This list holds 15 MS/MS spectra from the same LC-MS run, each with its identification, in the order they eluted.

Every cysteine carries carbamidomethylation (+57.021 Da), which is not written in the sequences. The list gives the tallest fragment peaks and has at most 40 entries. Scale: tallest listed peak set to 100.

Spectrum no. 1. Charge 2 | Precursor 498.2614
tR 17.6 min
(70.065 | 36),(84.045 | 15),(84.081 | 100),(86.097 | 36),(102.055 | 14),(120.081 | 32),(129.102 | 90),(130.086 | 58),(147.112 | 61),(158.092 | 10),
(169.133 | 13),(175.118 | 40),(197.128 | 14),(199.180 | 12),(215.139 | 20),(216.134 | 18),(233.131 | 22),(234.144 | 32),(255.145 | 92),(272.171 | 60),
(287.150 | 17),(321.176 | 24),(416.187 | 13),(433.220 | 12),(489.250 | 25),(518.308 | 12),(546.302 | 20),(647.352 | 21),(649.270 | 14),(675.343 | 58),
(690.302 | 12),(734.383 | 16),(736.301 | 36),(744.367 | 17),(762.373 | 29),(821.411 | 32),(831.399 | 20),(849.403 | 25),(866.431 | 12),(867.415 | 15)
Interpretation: FREIESSK
Estimated probability: 99%
Runners-up: none
Calculated monoisotopic mass: 994.5084 Da; Organism: Mytilus edulis
Fragment assignments: Imm-K-NH3 at 84.08, y1-H2O at 129.10, y1 at 147.11, y1-NH3 at 130.09, b5 at 675.34, Imm-L/I at 86.10, y2 at 234.14, a7 at 821.41, Imm-F at 120.08, b6 at 762.37, b7 at 849.40, precursor-H2O^2 at 489.25, y3 at 321.18, a5 at 647.35, b7-H2O at 831.40, b4 at 546.30, y2-H2O at 216.13, b6-H2O at 744.37, b2-NH3 at 287.15, a6 at 734.38, Imm-E-H2O at 84.05, Imm-E at 102.06, b3-NH3 at 416.19, b3 at 433.22, a4 at 518.31

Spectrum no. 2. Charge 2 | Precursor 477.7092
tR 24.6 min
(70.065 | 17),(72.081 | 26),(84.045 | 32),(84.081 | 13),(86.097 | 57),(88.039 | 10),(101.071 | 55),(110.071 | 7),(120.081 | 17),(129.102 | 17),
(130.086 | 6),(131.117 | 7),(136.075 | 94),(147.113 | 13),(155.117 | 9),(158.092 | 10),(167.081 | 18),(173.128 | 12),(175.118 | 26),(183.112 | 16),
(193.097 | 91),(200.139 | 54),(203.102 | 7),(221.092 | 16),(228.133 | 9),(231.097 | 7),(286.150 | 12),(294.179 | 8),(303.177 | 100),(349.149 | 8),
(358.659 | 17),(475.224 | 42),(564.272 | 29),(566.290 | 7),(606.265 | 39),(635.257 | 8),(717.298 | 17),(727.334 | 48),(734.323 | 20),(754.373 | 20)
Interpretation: GYQMGDQR
Estimated probability: 99%
Runners-up: none
Calculated monoisotopic mass: 953.4025 Da; Organism: Mytilus edulis
Fragment assignments: y2 at 303.18, Imm-Y at 136.08, a2 at 193.10, Imm-Q at 101.07, y4 at 475.22, y5 at 606.27, Imm-Q-NH3 at 84.05, y1 at 175.12, y6 at 734.32, y6-NH3 at 717.30, y6-H2O^2 at 358.66, b2 at 221.09, y2-NH3 at 286.15, Imm-D at 88.04, y1-NH3 at 158.09, b3 at 349.15

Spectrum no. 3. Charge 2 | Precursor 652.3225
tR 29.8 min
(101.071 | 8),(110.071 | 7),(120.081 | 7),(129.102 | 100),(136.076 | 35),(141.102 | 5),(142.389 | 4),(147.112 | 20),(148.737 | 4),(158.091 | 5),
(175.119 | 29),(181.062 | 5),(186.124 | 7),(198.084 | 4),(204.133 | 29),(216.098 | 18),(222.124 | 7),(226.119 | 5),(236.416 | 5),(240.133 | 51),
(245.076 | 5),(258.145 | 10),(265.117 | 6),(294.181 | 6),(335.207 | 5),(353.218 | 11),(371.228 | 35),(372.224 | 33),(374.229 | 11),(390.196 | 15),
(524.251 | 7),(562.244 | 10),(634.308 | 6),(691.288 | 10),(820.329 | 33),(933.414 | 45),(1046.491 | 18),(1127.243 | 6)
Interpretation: EKIIEEGDADGK
Estimated probability: 99%
Runners-up: none
Calculated monoisotopic mass: 1302.6303 Da
Fragment assignments: y1-H2O at 129.10, b2-H2O at 240.13, y9 at 933.41, b3 at 371.23, y8 at 820.33, y2 at 204.13, y1 at 147.11, y10 at 1046.49, y4 at 390.20, b3-H2O at 353.22, y7 at 691.29, b2 at 258.15, y6 at 562.24, y2-H2O at 186.12

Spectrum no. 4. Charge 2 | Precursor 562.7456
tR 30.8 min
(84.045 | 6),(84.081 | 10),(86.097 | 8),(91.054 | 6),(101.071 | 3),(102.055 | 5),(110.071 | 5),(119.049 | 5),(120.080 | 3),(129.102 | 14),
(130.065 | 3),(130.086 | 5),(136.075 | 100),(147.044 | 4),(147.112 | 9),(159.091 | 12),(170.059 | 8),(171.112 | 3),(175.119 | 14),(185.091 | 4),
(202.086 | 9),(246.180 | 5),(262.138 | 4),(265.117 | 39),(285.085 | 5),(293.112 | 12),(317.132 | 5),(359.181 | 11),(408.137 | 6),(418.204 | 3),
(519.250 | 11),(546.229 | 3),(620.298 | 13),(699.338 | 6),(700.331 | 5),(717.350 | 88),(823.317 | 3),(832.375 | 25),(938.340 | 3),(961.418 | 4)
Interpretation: YEDPTTNER
Estimated probability: 99%
Runners-up: none
Calculated monoisotopic mass: 1123.4782 Da; Organism: Mytilus edulis
Fragment assignments: Imm-Y at 136.08, y6 at 717.35, a2 at 265.12, y7 at 832.38, y1 at 175.12, y5 at 620.30, b2 at 293.11, y6^2 at 359.18, y4 at 519.25, y6-H2O at 699.34, b3 at 408.14, Imm-E-H2O at 84.05, Imm-E at 102.06, y8 at 961.42, y3 at 418.20

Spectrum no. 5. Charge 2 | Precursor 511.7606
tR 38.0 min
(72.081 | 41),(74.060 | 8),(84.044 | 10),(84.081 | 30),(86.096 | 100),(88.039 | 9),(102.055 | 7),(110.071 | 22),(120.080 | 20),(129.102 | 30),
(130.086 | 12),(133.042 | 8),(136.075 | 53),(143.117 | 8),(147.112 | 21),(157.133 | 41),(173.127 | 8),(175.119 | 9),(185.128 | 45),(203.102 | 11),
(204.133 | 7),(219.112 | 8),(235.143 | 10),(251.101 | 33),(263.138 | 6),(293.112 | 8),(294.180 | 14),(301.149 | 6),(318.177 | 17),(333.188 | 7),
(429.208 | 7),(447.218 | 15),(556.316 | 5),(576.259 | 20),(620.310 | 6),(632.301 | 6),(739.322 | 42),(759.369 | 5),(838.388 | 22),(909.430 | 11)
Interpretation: LAVYEENGK
Estimated probability: 99%
Runners-up: none
Calculated monoisotopic mass: 1021.5080 Da; Organism: Mytilus edulis
Fragment assignments: Imm-L/I at 86.10, Imm-Y at 136.08, b2 at 185.13, y6 at 739.32, a2 at 157.13, Imm-V at 72.08, y1-H2O at 129.10, Imm-K-NH3 at 84.08, y7 at 838.39, y1 at 147.11, y5 at 576.26, y3 at 318.18, y4 at 447.22, y1-NH3 at 130.09, y8 at 909.43, internal VY-CO at 235.14, Imm-E-H2O at 84.04, internal YE at 293.11, Imm-E at 102.06, y4-H2O at 429.21, y2 at 204.13, y3-NH3 at 301.15, internal VY at 263.14

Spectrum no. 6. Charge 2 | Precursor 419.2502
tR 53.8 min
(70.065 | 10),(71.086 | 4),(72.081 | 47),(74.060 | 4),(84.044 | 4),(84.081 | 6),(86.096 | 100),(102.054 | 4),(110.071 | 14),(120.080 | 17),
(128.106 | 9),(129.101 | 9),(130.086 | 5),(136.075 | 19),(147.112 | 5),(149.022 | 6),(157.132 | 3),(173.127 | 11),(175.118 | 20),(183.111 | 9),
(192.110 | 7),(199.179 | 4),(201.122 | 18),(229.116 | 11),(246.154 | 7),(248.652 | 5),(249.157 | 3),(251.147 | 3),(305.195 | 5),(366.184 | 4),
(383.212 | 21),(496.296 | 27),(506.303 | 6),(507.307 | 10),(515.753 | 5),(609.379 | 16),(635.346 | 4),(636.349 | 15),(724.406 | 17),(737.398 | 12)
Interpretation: LDILHAR
Estimated probability: 99%
Runners-up: none
Calculated monoisotopic mass: 836.4868 Da
Fragment assignments: Imm-L/I at 86.10, y4 at 496.30, y3 at 383.21, y1 at 175.12, a2 at 201.12, y6 at 724.41, y5 at 609.38, Imm-H at 110.07, b2 at 229.12, y2 at 246.15, y4^2 at 248.65, y5^2 at 305.20, y3-NH3 at 366.18, internal LH at 251.15

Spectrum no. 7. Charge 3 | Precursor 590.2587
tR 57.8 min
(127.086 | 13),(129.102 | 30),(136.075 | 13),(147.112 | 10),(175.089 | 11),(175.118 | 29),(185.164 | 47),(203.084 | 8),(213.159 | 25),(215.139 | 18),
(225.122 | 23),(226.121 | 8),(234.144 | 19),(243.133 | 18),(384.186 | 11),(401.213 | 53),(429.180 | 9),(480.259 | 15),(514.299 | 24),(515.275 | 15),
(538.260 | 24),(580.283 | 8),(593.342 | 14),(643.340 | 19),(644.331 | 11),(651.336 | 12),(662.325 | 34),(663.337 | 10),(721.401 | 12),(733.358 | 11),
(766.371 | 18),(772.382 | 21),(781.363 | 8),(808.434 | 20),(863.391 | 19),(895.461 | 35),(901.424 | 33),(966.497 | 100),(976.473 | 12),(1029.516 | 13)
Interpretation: GSDGM[Oxidation]EFKEEELPER
Estimated probability: 99%
Runners-up: none
Calculated monoisotopic mass: 1767.7621 Da; Organism: Mytilus edulis
Fragment assignments: y3 at 401.21, y7 at 901.42, y1 at 175.12, y4 at 514.30, y6 at 772.38, y5 at 643.34, y8 at 1029.52, y3-NH3 at 384.19, y9-NH3^2 at 580.28

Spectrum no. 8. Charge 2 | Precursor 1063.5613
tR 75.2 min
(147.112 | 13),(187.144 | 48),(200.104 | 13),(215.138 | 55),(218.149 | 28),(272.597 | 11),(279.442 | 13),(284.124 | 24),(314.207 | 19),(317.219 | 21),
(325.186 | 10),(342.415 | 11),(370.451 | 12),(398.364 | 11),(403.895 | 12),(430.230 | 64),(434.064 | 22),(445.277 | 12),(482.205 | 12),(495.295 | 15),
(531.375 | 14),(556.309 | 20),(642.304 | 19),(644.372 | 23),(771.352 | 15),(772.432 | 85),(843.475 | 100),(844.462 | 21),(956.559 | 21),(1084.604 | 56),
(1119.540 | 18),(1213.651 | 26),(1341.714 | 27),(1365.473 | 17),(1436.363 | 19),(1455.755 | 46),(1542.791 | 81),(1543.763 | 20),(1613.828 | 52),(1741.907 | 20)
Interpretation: TLVAGAASNQEQLAGAAQQAVK
Estimated probability: 99%
Runners-up: none
Calculated monoisotopic mass: 2125.1127 Da; Organism: Mytilus edulis
Fragment assignments: y9 at 843.48, y8 at 772.43, y15 at 1542.79, y11 at 1084.60, b2 at 215.14, y16 at 1613.83, a2 at 187.14, y14 at 1455.76, y13 at 1341.71, y12 at 1213.65, y6 at 644.37, y3 at 317.22, y10 at 956.56, y5-NH3 at 556.31, b3 at 314.21, b6-H2O at 495.30, y1 at 147.11, internal AQ at 200.10, y4 at 445.28

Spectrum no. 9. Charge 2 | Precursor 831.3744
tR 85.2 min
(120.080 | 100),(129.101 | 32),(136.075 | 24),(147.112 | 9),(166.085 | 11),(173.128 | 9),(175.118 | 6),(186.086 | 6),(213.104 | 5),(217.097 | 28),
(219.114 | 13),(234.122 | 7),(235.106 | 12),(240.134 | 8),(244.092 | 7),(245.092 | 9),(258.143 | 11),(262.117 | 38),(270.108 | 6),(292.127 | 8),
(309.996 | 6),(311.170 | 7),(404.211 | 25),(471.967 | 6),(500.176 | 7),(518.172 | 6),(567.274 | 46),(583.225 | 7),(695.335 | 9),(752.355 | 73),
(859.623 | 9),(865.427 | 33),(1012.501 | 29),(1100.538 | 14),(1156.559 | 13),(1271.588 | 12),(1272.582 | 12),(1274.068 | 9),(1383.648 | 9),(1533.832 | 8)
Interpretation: FNEDGSFIGQYGAEK
Estimated probability: 99%
Runners-up: none
Calculated monoisotopic mass: 1660.7369 Da; Organism: Mytilus edulis
Fragment assignments: Imm-F at 120.08, y7 at 752.36, y5 at 567.27, b2 at 262.12, y8 at 865.43, y1-H2O at 129.10, y9 at 1012.50, internal SF-H2O at 217.10, y4 at 404.21, Imm-Y at 136.08, y11 at 1156.56, internal SF at 235.11, y12 isotope at 1272.58, y12 at 1271.59, y2-H2O at 258.14, b2-NH3 at 245.09, y1 at 147.11, y6 at 695.34, internal QY at 292.13, a2 at 234.12, internal NE at 244.09, internal GQ at 186.09

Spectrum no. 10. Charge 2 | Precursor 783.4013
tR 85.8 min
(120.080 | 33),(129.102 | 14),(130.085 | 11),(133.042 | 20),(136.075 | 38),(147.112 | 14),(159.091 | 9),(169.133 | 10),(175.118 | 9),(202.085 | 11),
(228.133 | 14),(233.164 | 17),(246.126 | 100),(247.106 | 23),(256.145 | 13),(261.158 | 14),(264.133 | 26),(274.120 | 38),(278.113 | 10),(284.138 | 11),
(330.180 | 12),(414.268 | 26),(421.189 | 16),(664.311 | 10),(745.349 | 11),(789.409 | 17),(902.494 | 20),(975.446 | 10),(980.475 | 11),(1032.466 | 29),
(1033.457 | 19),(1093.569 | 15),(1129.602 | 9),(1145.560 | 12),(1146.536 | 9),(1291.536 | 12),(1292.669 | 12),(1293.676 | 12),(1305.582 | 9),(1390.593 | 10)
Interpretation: CIYNLLNSSSPAVK
Estimated probability: 90%
Runners-up: none
Calculated monoisotopic mass: 1564.7919 Da; Organism: Mytilus edulis
Fragment assignments: a2 at 246.13, b2 at 274.12, Imm-Y at 136.08, y4 at 414.27, y9 at 902.49, a1 at 133.04, y8 at 789.41, internal NL at 228.13, y1 at 147.11, y1-H2O at 129.10, y12 isotope at 1293.68, y12 at 1292.67, y1-NH3 at 130.09, internal YN at 278.11, b5 at 664.31, y11 at 1129.60

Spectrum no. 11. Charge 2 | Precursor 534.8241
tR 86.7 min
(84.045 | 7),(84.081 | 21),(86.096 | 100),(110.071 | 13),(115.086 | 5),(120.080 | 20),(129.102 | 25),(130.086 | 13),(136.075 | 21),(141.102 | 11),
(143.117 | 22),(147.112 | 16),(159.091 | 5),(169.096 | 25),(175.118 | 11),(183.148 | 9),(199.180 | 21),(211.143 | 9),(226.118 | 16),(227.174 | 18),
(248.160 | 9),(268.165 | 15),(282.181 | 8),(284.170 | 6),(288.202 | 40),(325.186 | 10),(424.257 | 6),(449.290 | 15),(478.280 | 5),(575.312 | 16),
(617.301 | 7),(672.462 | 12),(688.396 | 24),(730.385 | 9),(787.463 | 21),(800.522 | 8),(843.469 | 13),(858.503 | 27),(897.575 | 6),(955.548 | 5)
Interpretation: LPAVLTADLR
Estimated probability: 99%
Runners-up: none
Calculated monoisotopic mass: 1067.6339 Da
Fragment assignments: Imm-L/I at 86.10, y2 at 288.20, y8 at 858.50, internal PA at 169.10, y6 at 688.40, y7 at 787.46, y5 at 575.31, internal PAV at 268.17, y1 at 175.12, internal PA-CO at 141.10, b2 at 211.14, a2 at 183.15, b3 at 282.18, y9 at 955.55, y9^2 at 478.28

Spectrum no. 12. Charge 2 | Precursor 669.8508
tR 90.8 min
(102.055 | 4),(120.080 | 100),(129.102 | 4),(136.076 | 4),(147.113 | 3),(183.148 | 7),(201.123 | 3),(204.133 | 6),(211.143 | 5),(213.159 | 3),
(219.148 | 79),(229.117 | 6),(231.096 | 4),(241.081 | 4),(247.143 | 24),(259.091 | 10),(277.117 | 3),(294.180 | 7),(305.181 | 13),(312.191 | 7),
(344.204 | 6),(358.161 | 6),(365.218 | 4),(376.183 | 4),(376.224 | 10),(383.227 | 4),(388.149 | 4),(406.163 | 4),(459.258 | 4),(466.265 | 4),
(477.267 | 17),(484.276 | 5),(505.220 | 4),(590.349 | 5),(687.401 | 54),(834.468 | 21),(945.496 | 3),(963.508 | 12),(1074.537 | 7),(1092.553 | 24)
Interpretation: FVEEFPLTATGK
Estimated probability: 99%
Runners-up: none
Calculated monoisotopic mass: 1337.6867 Da
Fragment assignments: Imm-F at 120.08, a2 at 219.15, y7 at 687.40, y10 at 1092.55, b2 at 247.14, y8 at 834.47, y5 at 477.27, y3 at 305.18, y9 at 963.51, internal EE at 259.09, internal PLT-H2O at 294.18, internal PLT at 312.19, internal PL-CO at 183.15, y10-H2O at 1074.54, y2 at 204.13, y7^2 at 344.20, internal VEE at 358.16, internal VE at 229.12, internal PLTAT at 484.28, internal PL at 211.14, y6 at 590.35, internal PLTA at 383.23, y5-H2O at 459.26, b3 at 376.18, y1-H2O at 129.10, internal EE-H2O at 241.08, internal EE-CO at 231.10, Imm-E at 102.06, y1 at 147.11, internal EF at 277.12, y9-H2O at 945.50, internal VE-CO at 201.12

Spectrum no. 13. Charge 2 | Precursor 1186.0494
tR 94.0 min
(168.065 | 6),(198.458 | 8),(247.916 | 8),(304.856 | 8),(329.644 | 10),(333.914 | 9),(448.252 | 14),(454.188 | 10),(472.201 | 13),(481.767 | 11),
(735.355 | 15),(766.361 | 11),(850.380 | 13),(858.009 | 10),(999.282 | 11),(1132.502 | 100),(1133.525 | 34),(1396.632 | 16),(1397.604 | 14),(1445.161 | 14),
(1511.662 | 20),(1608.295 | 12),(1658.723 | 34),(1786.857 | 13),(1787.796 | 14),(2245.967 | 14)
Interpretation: ELNDIKFDYTPGQDTADSVSR
Estimated probability: 90%
Runners-up: none
Calculated monoisotopic mass: 2370.0975 Da; Organism: Mytilus edulis
Fragment assignments: y11 at 1132.50, y15 at 1658.72, y14 at 1511.66, y13 at 1396.63, y7 at 735.36, y4 at 448.25, b4 at 472.20, y16 at 1786.86, y8 at 850.38, b4-H2O at 454.19

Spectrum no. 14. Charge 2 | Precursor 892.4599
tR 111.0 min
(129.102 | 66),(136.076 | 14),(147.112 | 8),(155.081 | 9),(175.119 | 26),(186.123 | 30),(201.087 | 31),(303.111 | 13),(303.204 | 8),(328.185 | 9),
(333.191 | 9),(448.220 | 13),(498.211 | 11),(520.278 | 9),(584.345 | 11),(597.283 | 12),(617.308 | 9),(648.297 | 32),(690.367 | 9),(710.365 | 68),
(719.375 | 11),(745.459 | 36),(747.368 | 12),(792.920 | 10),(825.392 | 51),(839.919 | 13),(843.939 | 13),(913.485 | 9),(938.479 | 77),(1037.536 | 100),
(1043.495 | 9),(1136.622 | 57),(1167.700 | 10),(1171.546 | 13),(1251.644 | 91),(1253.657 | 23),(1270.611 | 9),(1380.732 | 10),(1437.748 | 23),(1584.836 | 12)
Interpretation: AEFGKDVVIDLVCYR
Estimated probability: 99%
Runners-up: none
Calculated monoisotopic mass: 1782.8975 Da; Organism: Mytilus edulis
Fragment assignments: y8 at 1037.54, y10 at 1251.64, y7 at 938.48, y5 at 710.37, y9 at 1136.62, y6 at 825.39, b6 at 648.30, b2 at 201.09, internal GK at 186.12, y1 at 175.12, Imm-Y at 136.08, internal FGKD at 448.22, y4 at 597.28, b7 at 747.37, a7 at 719.38, y3 at 498.21, y11^2 at 690.37, internal FGK at 333.19, y10-H2O^2 at 617.31, internal VID at 328.19

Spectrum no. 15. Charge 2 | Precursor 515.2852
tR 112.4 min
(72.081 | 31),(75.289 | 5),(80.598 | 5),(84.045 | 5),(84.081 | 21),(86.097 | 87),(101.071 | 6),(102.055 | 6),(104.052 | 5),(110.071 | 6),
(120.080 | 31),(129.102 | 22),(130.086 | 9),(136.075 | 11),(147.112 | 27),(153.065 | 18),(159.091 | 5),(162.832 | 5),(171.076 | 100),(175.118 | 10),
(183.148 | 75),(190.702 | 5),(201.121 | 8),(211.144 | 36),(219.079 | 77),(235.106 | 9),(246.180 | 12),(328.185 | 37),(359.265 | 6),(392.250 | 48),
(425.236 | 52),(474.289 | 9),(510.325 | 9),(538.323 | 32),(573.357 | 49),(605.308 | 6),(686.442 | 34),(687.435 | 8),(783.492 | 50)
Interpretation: DMPIVDLVK
Estimated probability: 99%
Runners-up: none
Calculated monoisotopic mass: 1028.5576 Da
Fragment assignments: Imm-L/I at 86.10, a2 at 219.08, internal PI-CO at 183.15, internal PIVD at 425.24, y7 at 783.49, y5 at 573.36, y7^2 at 392.25, internal IVD at 328.19, internal PI at 211.14, y6 at 686.44, internal PIVDL at 538.32, Imm-V at 72.08, y1 at 147.11, y1-H2O at 129.10, Imm-K-NH3 at 84.08, y2 at 246.18, y4 at 474.29, y1-NH3 at 130.09, y3 at 359.27, Imm-M at 104.05

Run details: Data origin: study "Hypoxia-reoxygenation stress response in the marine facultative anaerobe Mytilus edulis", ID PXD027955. Sample origin: Mytilus edulis. Sample details: material: digestive gland mitochondria; extract: phosphoprotein enrichment; treatment: normoxic control. The peptides come from proteins digested with trypsin. Instrument for these spectra: Q Exactive.